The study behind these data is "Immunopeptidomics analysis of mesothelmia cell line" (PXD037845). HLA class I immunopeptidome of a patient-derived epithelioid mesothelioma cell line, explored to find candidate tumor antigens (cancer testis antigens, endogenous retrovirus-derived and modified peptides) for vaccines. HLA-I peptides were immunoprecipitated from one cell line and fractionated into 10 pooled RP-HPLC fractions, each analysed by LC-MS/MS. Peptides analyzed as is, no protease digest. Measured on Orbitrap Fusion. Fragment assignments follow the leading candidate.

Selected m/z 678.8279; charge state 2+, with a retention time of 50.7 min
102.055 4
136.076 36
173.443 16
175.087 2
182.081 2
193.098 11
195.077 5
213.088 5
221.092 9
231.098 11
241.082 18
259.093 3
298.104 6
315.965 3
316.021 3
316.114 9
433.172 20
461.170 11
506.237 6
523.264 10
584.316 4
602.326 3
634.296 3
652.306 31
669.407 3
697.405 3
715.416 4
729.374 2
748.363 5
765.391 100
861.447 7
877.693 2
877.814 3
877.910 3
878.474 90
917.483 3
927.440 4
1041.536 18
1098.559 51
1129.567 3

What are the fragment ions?
102.055	a1
136.076	imm(Y)
182.081	y1
193.098	int GY-CO
221.092	int GY
231.098	a2
241.082	b2-H2O
259.093	b2
298.104	b3-H2O
316.114	b3
461.170	b4-H2O
506.237	y4-NH3
523.264	y4
634.296	y5-H2O
652.306	y5
748.363	y6-NH3
765.391	y6
861.447	y7-NH3
878.474	y7
1041.536	y8
1098.559	y9

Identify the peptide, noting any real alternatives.
EEGYILERGQY
Confidence in the match: very high, 99%

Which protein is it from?
Low-density lipoprotein receptor-related protein 2 (LRP2, P98164), residues 374 to 384.

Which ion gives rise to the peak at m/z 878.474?
For m/z 878.474, the assignment is y7: the last 7 residues (ILERGQY), charge 1+.